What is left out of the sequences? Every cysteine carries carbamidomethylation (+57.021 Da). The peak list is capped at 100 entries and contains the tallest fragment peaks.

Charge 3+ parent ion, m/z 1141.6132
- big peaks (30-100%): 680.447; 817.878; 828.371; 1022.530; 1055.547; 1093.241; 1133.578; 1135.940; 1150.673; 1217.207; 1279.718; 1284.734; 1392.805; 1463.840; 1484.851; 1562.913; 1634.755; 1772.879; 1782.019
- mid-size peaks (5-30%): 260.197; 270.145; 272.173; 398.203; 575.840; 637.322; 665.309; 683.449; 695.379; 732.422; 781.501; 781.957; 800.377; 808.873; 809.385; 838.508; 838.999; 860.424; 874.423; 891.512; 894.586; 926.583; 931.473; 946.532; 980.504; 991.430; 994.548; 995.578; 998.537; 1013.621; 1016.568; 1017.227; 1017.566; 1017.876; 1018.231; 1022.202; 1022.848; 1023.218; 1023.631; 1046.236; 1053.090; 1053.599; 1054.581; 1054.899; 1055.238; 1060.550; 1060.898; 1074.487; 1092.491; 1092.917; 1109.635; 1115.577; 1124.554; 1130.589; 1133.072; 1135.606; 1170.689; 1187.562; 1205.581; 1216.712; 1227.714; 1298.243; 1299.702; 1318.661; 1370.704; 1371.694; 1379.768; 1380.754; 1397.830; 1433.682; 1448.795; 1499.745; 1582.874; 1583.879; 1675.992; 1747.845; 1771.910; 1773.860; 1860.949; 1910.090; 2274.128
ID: MLEGPHYYTILDSGGIIVAIEHSSRPINVIK
ID confidence: 0.99
Modified residues: none
Formula: C155H248N40O45S
Monoisotopic mass: 3421.8068 Da
Cleavages seen: 19 of 30
Precursor neutral mass: 3421.818 Da
Marked peaks:
1463.84 y13
1279.72 y11
1150.67 y10
1135.94 precursor-NH3³⁺
1562.91 y14
1634.76 b15
1392.81 y12
1217.21 y23²⁺ iso1
817.88 b15²⁺
828.37 b7
1205.58 b10
1017.57 y28³⁺ iso1
1013.62 y9
1298.24 y24²⁺
1747.85 b16
1433.68 b12
995.58 y19²⁺
1318.66 b11
991.43 b8
665.31 b6
874.42 b16²⁺
1675.99 y15
1379.77 y25²⁺
800.38 a7
1216.71 y23²⁺
1109.64 y21²⁺
683.45 y6
1053.60 y20²⁺ iso1
1092.49 b9
1370.70 b25²⁺
732.42 y13²⁺
1187.56 b10-H2O
1135.61 precursor-H2O³⁺
926.58 y8
575.84 y10²⁺
1860.95 b17
781.96 y14²⁺
1017.23 y28³⁺
808.87 b15-H2O²⁺
1074.49 b9-H2O
838.51 y15²⁺
260.20 y2
980.50 b18²⁺
1053.09 y20²⁺

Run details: The sample was taken from Homo sapiens. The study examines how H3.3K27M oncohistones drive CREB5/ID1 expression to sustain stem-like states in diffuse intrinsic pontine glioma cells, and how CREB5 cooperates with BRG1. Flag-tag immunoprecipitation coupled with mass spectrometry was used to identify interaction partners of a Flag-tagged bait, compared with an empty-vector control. Sample conditions: material: anti-Flag immunoprecipitate from whole-cell lysate; extract: Flag affinity pull-down, SDS-PAGE gel bands. Digestion enzyme: trypsin. MS/MS on Q Exactive HF, fragmentation by HCD.